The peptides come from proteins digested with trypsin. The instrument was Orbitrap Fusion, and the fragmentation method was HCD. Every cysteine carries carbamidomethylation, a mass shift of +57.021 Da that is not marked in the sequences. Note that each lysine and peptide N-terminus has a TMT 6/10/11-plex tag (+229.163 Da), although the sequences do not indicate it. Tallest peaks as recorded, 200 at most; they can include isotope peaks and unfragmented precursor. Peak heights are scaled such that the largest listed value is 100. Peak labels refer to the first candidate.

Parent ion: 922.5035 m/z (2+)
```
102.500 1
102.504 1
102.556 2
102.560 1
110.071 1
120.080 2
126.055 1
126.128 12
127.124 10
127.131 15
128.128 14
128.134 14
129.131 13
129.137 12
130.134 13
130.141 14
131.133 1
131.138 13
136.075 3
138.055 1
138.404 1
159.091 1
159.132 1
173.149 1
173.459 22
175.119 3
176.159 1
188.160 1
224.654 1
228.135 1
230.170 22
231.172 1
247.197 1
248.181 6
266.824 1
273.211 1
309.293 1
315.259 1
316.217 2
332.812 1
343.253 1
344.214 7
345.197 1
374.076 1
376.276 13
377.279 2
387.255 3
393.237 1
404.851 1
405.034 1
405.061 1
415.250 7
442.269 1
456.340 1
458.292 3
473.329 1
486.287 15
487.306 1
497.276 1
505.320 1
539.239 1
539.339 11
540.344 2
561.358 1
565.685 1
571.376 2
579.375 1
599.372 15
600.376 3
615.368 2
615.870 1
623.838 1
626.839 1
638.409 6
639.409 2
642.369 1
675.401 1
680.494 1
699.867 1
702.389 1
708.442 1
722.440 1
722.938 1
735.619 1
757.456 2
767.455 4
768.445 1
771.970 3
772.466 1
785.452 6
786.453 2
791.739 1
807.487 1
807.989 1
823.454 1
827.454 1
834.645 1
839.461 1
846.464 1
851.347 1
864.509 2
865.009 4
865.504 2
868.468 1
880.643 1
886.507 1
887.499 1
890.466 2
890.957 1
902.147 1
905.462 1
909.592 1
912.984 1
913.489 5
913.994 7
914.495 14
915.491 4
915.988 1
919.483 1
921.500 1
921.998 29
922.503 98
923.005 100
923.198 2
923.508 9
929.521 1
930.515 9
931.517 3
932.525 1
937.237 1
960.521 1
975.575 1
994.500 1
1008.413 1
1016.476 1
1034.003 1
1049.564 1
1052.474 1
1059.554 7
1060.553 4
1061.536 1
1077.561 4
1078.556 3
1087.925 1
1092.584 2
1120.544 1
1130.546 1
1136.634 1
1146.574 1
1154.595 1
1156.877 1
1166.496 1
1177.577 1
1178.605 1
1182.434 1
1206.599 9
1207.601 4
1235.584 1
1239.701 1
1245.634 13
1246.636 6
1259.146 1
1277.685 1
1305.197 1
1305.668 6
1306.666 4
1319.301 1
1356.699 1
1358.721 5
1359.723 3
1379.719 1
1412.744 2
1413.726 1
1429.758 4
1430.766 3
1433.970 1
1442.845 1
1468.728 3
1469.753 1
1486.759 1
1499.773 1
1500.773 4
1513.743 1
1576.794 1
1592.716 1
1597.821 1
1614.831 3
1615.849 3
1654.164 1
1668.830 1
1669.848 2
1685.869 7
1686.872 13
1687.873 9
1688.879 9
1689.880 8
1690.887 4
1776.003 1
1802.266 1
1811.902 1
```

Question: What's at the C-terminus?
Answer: Lysine, written K.

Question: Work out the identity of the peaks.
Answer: 376.276 = y1 +K | 539.339 = y2 +Y | 638.409 = y3 +V | 767.455 = y4 +E | 930.515 = y5 +Y | 1059.554 = y6 +E | 1245.634 = y7 +W | 1358.721 = y8 +L | 1429.758 = y9 +A | 344.214 = b1 +N | 415.250 = b2 +A | 486.287 = b3 +A | 599.372 = b4 +L | 785.452 = b5 +W | 914.495 = b6 +E | 1077.561 = b7 +Y | 1206.599 = b8 +E | 1305.668 = b9 +V | 1468.728 = b10 +Y | 316.217 = a1 | 387.255 = a2 | 458.292 = a3 | 571.376 = a4 | 757.456 = a5 | 1049.564 = a7 | 1178.605 = a8 | 913.994 = prec-NH3++ | 922.503 = prec++ | 136.075 = imm Y | 159.091 = imm W | 230.170 = whole tag | 126.128 = reporter ion | 127.124 = reporter ion | 127.131 = reporter ion | 128.128 = reporter ion | 128.134 = reporter ion | 129.131 = reporter ion | 129.137 = reporter ion | 130.134 = reporter ion | 130.141 = reporter ion | 131.133 = reporter ion | 131.138 = reporter ion | 231.172 = whole tag isotope | 377.279 = y1 isotope | 540.344 = y2 isotope | 600.376 = b4 isotope | 639.409 = y3 isotope | 786.453 = b5 isotope | 915.491 = b6 isotope | 923.005 = prec++ isotope | 923.508 = prec++ 2nd isotope | 931.517 = y5 isotope | 932.525 = y5 2nd isotope | 1060.553 = y6 isotope | 1078.556 = b7 isotope | 1207.601 = b8 isotope | 1246.636 = y7 isotope | 1306.666 = b9 isotope | 1359.723 = y8 isotope | 1430.766 = y9 isotope

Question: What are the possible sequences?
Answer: NAALWEYEVYK
Posterior probability: 99%

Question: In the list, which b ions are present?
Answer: b1, b2, b3, b4, b5, b6, b7, b8, b9 and b10.